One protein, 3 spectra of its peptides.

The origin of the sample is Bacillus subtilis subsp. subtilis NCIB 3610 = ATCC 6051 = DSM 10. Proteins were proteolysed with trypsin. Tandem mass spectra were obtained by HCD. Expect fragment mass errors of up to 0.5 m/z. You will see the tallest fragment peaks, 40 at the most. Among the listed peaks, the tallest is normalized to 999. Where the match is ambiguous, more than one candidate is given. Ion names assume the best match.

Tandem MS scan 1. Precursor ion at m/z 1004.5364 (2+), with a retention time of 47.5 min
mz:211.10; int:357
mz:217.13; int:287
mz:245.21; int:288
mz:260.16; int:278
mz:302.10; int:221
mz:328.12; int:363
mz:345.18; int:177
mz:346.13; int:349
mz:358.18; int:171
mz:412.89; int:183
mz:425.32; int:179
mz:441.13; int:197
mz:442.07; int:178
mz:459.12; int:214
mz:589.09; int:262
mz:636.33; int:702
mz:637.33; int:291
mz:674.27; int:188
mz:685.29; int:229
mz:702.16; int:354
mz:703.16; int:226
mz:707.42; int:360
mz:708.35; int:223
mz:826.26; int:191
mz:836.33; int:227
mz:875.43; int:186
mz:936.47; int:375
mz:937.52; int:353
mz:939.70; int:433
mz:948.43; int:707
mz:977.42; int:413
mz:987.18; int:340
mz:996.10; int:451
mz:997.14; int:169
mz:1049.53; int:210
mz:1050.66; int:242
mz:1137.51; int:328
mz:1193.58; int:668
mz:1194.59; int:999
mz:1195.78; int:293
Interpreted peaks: 425.32 y3+, 636.33 y5+, 707.42 y6+, 936.47 y8+, 1049.53 y9+, 1193.58 y11+, 948.43 y17++, 211.10 b2+, 358.18 b3+, 459.12 b4+, 441.13 b4-H2O+, 685.29 b6-NH3+, 674.27 a6+, 637.33 y5+ 13C
First choice: IPFTNELGSLTQAPNHLR, probability 99%

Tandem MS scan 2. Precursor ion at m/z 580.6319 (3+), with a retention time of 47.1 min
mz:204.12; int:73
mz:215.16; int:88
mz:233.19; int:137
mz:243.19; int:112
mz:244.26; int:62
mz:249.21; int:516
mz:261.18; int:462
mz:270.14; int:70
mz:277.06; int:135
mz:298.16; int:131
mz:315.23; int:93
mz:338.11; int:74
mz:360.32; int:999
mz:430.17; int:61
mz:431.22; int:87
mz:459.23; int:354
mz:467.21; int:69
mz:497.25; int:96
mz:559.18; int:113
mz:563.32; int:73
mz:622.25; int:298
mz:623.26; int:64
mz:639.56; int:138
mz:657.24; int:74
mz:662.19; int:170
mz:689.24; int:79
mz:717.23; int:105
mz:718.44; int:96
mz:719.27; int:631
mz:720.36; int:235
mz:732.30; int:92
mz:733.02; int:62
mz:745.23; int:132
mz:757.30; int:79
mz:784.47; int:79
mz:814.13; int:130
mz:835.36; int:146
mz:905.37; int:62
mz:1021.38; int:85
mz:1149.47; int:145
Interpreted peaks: 204.12 y2+, 261.18 y3+, 459.23 y5+, 622.25 y6+, 719.27 y7+, 360.32 y7++, 905.37 y8+, 1149.47 y10+, 639.56 y11++, 732.30 y12++, 814.13 y13++, 277.06 b2+, 835.36 b6+, 1021.38 b7+, 689.24 b5-NH3+, 249.21 a2+, 563.32 a4+, 623.26 y6+ 13C, 720.36 y7+ 13C
First choice: LYWKDEWPYVVGGK, probability 99%

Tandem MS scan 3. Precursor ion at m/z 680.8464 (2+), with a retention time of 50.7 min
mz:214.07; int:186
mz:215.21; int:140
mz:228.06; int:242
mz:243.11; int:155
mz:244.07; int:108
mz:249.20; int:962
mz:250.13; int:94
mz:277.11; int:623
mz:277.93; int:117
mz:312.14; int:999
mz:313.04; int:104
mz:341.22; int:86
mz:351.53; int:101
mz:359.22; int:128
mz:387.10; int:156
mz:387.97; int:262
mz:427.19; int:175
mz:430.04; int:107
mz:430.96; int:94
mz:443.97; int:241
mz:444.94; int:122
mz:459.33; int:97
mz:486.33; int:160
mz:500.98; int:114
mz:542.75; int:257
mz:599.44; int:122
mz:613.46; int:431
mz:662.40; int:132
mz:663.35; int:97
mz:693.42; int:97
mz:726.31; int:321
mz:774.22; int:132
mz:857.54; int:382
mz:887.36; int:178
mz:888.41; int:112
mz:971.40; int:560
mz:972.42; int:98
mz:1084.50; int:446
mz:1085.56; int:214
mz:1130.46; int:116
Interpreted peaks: 312.14 y2+, 427.19 y3+, 726.31 y5+, 857.54 y6+, 971.40 y7+, 1084.50 y8+, 542.75 y8++, 599.44 y9++, 277.11 b2+, 249.20 a2+, 486.33 b4-H2O+ or y7++, 972.42 y7+ 13C, 1085.56 y8+ 13C
First choice: YLLNMLWDHR, probability 99%

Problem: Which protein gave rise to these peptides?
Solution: Beta-xylosidase (xynB, P94489).

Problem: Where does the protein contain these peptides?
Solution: YLLNMLWDHR (139-148), LYWKDEWPYVVGGK (294-307), IPFTNELGSLTQAPNHLR (347-364).

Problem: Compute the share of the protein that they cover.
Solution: 8% coverage, from 42 of 533 residues.